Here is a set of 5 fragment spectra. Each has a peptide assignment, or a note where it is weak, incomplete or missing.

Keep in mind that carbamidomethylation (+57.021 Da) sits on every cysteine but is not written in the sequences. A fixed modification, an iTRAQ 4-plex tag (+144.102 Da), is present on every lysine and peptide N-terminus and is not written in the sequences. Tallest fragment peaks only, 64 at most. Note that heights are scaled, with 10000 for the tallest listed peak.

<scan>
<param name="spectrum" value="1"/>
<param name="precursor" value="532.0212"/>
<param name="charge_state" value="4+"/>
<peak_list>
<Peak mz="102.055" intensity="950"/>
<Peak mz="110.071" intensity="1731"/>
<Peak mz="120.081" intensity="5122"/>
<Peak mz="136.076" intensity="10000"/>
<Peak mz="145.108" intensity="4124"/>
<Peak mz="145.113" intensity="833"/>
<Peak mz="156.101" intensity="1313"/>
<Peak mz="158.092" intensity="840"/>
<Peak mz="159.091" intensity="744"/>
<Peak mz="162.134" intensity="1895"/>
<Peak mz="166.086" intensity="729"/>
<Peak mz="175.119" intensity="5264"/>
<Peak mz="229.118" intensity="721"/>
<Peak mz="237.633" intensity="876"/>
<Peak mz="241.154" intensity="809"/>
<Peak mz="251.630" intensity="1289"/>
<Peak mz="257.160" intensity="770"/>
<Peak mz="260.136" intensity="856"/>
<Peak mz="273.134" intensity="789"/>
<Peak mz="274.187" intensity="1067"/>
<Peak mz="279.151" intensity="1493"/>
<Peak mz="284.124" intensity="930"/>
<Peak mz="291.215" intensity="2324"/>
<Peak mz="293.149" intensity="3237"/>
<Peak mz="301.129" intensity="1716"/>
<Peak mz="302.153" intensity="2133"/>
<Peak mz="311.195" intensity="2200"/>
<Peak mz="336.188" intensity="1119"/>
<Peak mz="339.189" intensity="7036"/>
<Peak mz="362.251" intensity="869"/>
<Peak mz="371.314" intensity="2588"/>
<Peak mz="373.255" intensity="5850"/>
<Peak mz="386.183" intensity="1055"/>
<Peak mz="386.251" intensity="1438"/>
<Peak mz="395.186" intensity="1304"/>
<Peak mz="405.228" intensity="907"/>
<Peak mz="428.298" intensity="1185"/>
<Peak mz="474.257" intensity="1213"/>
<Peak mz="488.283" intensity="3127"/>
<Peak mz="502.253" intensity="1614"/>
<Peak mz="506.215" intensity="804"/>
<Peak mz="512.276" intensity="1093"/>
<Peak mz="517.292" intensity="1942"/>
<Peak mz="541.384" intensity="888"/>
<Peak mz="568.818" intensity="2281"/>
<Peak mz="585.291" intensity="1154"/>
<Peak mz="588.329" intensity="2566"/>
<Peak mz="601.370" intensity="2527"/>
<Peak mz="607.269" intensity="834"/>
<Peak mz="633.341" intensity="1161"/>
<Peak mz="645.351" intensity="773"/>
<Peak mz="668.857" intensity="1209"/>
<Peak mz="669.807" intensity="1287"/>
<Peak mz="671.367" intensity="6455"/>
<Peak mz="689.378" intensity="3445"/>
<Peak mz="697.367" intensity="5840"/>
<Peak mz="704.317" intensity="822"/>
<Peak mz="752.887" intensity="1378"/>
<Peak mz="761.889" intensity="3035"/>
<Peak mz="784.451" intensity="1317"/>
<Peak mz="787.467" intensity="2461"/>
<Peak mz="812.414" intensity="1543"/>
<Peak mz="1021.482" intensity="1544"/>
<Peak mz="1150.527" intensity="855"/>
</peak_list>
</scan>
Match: GHYTEGAELVDSVLDVVR with a sodium ion in place of a proton (+21.982 Da); the site is not settled
P(correct): 0.90
Other contenders: none found
Observed mass: 2124.056 Da
Assignments: [(102.055, "imm(E)"), (110.071, "imm(H)"), (136.076, "imm(Y)"), (145.108, "whole tag"), (158.092, "y1-NH3"), (175.119, "y1"), (229.118, "int(LD)"), (251.630, "b3++"), (257.160, "y2-NH3"), (273.134, "int(HY-CO)"), (274.187, "y2"), (293.149, "b4-H2O++"), (301.129, "int(HY)"), (302.153, "b4++"), (311.195, "a2"), (339.189, "b2"), (373.255, "y3"), (386.183, "b6-H2O++"), (395.186, "b6++"), (474.257, "a3"), (488.283, "y4"), (502.253, "b3"), (512.276, "y9++"), (568.818, "y10++"), (585.291, "b4-H2O"), (601.370, "y5"), (633.341, "y11++"), (668.857, "y12++"), (669.807, "b11++"), (697.367, "y13++"), (704.317, "b12-H2O++"), (752.887, "y14-H2O++"), (761.889, "y14++"), (787.467, "y7"), (812.414, "y15++")]

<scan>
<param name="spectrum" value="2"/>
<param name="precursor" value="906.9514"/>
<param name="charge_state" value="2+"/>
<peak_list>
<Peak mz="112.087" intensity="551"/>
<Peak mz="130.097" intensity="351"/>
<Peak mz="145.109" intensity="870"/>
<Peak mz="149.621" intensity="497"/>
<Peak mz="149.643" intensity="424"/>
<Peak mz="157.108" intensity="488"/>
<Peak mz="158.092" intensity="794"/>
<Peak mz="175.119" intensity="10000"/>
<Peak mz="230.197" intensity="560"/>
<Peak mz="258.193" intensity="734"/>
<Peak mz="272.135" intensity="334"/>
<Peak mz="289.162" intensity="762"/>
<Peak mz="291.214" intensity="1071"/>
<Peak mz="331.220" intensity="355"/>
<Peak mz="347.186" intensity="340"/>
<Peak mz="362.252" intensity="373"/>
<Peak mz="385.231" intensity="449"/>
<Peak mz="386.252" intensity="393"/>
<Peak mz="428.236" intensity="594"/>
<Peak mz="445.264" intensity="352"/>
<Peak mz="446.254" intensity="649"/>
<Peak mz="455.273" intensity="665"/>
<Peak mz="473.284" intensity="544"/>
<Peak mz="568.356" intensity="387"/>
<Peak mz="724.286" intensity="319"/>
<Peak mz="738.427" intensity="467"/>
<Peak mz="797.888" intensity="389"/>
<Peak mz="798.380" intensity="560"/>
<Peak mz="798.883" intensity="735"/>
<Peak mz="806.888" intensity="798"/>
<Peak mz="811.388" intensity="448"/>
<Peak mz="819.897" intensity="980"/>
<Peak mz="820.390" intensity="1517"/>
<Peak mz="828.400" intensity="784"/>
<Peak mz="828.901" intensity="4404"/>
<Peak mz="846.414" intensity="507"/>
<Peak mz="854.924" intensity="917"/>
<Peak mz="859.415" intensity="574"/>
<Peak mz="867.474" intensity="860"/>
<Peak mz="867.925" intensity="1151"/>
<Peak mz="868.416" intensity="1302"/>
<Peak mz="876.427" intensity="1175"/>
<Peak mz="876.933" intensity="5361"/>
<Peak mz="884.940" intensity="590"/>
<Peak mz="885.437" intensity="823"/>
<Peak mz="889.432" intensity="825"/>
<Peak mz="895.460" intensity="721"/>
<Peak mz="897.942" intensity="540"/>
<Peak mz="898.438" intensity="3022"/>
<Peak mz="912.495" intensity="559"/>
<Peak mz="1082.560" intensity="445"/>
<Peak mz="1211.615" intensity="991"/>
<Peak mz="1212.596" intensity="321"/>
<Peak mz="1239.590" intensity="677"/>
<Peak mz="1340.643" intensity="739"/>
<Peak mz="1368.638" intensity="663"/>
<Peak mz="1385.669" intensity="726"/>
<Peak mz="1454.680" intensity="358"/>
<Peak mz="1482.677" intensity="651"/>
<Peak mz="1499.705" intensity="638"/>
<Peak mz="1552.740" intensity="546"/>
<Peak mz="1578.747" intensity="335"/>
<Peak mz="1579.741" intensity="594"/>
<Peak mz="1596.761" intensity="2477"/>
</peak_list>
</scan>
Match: LQSIGTENTEENRR + a sodium ion in place of a proton (+21.982 Da) (site open)
P(correct): 0.90
Other contenders: none found
Observed mass: 1811.888 Da
Assignments: [(112.087, "imm(R-NH3)"), (145.109, "whole tag"), (157.108, "y1-H2O"), (158.092, "y1-NH3"), (175.119, "y1"), (230.197, "a1"), (258.193, "b1"), (331.220, "y2"), (386.252, "b2"), (428.236, "y3-NH3"), (445.264, "y3"), (455.273, "b3-H2O"), (473.284, "b3"), (568.356, "b4-H2O"), (811.388, "b13-NH3++"), (819.897, "b13++"), (895.460, "b7"), (897.942, "precursor-H2O++"), (898.438, "precursor-NH3++"), (1239.590, "b10"), (1340.643, "a11"), (1368.638, "b11"), (1454.680, "a12"), (1482.677, "b12")]

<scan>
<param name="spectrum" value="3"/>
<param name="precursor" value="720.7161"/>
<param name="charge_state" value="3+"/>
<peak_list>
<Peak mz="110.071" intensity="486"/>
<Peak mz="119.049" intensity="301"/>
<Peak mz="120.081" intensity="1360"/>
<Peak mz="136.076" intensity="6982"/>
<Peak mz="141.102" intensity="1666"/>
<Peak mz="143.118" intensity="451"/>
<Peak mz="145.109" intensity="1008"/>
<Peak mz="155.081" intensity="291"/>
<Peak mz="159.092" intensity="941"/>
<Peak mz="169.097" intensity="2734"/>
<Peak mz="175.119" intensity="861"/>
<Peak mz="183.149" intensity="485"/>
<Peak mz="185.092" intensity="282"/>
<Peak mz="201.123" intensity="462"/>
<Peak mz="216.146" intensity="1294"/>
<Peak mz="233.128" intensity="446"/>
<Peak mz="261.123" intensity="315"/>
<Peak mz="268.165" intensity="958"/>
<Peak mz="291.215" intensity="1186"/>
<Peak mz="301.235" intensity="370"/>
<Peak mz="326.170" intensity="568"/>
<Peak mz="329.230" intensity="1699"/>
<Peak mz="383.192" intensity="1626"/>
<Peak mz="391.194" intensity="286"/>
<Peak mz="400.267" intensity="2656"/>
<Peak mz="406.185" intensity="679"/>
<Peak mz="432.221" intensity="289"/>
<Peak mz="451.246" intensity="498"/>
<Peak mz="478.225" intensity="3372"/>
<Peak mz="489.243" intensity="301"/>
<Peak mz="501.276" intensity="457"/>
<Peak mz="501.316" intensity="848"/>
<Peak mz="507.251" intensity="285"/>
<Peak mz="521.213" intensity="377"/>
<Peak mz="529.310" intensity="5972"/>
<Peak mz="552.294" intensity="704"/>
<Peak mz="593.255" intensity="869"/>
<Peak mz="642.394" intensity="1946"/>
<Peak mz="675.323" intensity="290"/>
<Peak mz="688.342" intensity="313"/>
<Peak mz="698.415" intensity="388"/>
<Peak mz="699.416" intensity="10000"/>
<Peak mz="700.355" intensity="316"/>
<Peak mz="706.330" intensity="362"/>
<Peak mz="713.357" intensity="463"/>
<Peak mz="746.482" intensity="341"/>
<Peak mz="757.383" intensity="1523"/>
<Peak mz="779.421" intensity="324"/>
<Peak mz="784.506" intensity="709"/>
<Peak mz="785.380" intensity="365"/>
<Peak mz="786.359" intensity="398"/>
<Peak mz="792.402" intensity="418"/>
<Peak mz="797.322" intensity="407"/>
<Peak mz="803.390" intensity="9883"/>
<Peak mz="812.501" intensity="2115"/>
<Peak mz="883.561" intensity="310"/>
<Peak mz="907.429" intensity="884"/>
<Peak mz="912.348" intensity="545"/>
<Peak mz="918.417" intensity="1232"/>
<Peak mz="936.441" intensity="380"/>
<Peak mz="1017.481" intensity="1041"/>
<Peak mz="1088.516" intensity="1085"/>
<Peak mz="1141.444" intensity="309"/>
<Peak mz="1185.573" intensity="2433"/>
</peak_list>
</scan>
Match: AIAELGIYPAVDPLDSTS[Formyl]R
P(correct): 0.60
Other contenders: AIAELGIYPAVDPLDST[Formyl]SR [0.25]; AIAELGIYPAVDPLDS[Formyl]TSR [0.05]
Observed mass: 2159.126 Da
Assignments (first sequence): [(136.076, "imm(Y)"), (141.102, "int(PA-CO)"), (145.109, "whole tag"), (169.097, "int(PA)"), (175.119, "y1"), (216.146, "b1"), (233.128, "int(YP-CO)"), (261.123, "int(YP)"), (268.165, "int(PAV)"), (301.235, "a2"), (326.170, "int(DPL)"), (329.230, "b2"), (383.192, "int(PAVD)"), (391.194, "y3"), (400.267, "b3"), (478.225, "y4"), (501.316, "a4"), (529.310, "b4"), (593.255, "y5"), (642.394, "b5"), (699.416, "b6"), (706.330, "y6"), (784.506, "a7"), (785.380, "y7-H2O"), (786.359, "y7-NH3"), (803.390, "y7"), (812.501, "b7"), (918.417, "y8"), (1017.481, "y9"), (1088.516, "y10"), (1185.573, "y11")]

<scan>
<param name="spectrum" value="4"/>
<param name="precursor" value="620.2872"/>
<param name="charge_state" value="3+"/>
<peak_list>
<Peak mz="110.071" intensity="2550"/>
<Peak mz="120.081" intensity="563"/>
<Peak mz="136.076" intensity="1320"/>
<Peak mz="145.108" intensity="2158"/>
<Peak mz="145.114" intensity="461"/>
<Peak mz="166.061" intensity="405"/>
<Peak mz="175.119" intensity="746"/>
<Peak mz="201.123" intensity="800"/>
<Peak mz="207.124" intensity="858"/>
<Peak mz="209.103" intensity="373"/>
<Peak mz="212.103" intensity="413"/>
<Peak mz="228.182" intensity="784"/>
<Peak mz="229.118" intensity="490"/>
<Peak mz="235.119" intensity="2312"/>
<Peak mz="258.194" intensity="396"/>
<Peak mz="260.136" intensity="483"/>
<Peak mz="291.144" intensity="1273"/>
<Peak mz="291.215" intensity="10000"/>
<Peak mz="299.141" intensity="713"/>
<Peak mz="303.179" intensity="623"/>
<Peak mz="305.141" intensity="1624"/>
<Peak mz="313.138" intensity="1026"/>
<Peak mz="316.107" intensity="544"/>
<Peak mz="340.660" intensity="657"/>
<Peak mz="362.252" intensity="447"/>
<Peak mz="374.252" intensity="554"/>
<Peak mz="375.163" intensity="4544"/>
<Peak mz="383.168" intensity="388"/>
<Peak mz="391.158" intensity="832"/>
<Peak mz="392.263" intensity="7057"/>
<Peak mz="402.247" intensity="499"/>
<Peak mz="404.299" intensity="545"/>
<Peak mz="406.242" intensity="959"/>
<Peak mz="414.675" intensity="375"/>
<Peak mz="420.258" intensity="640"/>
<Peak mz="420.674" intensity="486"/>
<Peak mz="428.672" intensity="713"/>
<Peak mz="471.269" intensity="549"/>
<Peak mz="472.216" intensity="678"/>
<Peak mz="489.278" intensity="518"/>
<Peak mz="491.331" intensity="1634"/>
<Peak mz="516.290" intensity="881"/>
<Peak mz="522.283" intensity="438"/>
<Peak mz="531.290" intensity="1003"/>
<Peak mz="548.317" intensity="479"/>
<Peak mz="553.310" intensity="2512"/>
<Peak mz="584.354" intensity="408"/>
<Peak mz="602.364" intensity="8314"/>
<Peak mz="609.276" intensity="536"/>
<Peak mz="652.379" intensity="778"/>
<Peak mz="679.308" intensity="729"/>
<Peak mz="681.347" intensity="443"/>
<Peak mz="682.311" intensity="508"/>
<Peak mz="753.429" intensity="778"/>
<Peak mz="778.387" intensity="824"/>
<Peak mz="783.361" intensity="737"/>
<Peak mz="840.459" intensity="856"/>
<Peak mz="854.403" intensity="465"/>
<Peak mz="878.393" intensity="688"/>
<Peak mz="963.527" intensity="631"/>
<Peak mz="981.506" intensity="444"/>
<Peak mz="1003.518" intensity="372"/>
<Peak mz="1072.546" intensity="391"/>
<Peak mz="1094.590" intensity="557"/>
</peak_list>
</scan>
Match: none found
Observed mass: 1857.840 Da

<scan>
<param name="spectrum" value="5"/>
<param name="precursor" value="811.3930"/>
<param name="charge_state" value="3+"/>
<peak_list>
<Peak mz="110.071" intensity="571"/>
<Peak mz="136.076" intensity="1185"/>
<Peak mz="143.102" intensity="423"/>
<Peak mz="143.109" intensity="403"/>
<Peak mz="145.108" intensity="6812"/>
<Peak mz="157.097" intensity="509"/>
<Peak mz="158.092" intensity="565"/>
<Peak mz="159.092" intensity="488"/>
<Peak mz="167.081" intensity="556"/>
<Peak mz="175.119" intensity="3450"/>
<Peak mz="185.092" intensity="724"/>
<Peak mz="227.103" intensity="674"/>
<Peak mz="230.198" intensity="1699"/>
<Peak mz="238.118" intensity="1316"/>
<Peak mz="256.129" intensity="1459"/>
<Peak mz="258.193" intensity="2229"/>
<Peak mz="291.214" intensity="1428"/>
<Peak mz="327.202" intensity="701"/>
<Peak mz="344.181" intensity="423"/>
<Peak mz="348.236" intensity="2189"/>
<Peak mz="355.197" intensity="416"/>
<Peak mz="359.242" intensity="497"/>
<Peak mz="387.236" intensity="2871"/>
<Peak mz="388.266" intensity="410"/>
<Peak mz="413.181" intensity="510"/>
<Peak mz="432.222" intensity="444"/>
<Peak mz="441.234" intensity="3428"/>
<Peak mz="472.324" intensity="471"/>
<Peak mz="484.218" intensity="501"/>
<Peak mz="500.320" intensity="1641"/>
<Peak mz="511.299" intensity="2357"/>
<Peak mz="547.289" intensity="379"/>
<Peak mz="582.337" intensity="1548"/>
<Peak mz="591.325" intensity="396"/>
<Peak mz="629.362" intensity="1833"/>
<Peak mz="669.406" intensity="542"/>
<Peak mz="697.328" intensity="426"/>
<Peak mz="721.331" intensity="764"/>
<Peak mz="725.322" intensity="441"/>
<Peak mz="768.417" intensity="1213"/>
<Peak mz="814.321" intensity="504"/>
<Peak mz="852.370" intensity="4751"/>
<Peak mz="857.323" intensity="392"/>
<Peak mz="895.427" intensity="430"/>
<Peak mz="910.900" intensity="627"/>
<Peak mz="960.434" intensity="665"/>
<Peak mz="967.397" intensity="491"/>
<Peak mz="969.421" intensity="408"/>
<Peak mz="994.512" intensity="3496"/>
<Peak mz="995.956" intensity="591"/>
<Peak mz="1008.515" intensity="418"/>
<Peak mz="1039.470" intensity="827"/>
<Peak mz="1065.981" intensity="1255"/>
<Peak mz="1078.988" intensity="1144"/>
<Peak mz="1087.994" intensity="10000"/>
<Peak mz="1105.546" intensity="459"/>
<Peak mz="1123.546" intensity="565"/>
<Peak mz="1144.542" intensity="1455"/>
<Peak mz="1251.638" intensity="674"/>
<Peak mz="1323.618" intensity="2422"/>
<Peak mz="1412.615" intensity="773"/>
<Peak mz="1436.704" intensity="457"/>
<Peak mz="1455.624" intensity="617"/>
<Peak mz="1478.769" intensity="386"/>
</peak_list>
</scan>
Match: IPSAVGYQPTLATDMGTMQER + a sodium ion in place of a proton (+21.982 Da) (site open)
P(correct): 0.90
Other contenders: none found
Observed mass: 2431.157 Da
Assignments: [(136.076, "imm(Y)"), (145.108, "whole tag"), (158.092, "y1-NH3"), (175.119, "y1"), (230.198, "a1"), (238.118, "int(PSA-H2O)"), (256.129, "int(PSA)"), (258.193, "b1"), (355.197, "int(PSAV)"), (432.222, "y3"), (669.406, "b6"), (721.331, "y6"), (852.370, "y7"), (910.900, "y16++"), (960.434, "y17++"), (995.956, "y18++"), (1039.470, "y19++"), (1078.988, "y20-H2O++"), (1087.994, "y20++"), (1455.624, "y13-NH3")]

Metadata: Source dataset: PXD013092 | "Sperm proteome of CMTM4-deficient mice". The biological source of the sample is Mus musculus. Sample details: material: sperm; itraq mix: Cmtm4 knockout and wild type. Digestion of the proteins employed trypsin. Which instrument? Q Exactive.